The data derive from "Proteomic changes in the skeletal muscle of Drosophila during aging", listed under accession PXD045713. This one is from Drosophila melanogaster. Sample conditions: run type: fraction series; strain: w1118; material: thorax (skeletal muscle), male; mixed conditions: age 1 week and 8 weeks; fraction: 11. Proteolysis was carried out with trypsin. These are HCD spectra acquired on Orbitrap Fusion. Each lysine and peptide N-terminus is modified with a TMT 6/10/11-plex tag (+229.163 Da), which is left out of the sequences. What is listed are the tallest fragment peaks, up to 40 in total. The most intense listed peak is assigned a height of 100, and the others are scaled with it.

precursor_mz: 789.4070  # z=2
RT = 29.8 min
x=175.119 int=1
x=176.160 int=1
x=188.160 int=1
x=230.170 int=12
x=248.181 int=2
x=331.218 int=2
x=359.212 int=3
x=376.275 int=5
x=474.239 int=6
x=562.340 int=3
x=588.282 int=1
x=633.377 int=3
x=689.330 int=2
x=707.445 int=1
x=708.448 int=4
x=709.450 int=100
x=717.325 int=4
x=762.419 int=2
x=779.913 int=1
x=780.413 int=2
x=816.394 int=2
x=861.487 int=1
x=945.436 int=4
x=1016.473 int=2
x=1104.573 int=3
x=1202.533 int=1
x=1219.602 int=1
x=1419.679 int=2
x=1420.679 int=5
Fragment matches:
230.170 whole tag
331.218 a1
359.212 b1
376.275 y1
474.239 b2
562.340 y3
588.282 b4
633.377 y4
689.330 a5
717.325 b5
762.419 y5
816.394 b6
861.487 y6
945.436 b7
1016.473 b8
1104.573 y9
1202.533 b10
1219.602 y10
Proposed sequence: EDGGEVEAGEK (confidence 99%)
Chemical formula: C60[13C]8H110N14[15N]2O26; Calculated mass: 1576.7986 Da; Mass error: +0.5 ppm; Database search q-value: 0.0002; Protein: tRNA-dihydrouridine(47) synthase [NAD(P)(+)] (Dus3, Q9VIS4); Residues: 37-47; Residues the ladder does not order: G9-E10